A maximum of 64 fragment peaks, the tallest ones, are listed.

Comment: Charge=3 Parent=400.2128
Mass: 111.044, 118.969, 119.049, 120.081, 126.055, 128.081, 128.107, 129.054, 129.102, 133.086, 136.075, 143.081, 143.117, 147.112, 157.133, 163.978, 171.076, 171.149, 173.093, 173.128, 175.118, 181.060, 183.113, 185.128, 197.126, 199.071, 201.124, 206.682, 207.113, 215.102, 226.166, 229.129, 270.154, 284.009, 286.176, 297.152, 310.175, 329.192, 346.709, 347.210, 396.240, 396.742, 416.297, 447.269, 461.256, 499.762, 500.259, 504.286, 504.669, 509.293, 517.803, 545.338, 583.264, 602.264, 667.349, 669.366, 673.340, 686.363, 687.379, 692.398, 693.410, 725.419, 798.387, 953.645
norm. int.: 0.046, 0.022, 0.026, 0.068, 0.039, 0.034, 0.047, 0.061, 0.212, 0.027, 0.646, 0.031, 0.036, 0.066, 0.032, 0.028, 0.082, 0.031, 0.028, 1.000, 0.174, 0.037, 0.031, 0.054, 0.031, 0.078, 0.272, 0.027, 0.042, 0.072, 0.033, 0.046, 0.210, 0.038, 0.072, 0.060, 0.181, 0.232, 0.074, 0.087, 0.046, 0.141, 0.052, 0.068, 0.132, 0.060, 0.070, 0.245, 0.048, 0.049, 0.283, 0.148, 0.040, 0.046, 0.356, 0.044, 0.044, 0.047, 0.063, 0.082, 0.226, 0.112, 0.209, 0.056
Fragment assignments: imm. Y 136.08; a2 173.13; y1 175.12; b2-H2O 183.11; b2 201.12; y4 447.27; y9²⁺ 499.76; y9²⁺ isotope 500.26; y5 504.29; y6 667.35; y7 798.39
Candidate peptides:
1. SISLMYGGSKR (99%)
Modifications: none
Mass error: -0.9 ppm
Bonds covered: 6 of 10
Protein match: Src-like-adapter (SLA, Q13239)
Position in protein: 253-263
Taxon: Homo sapiens
Order taken from the database: S1-I2, S3-L4, G8-K10

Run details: This sample is of Homo sapiens origin. Digestion: trypsin. The method of fragmentation was HCD.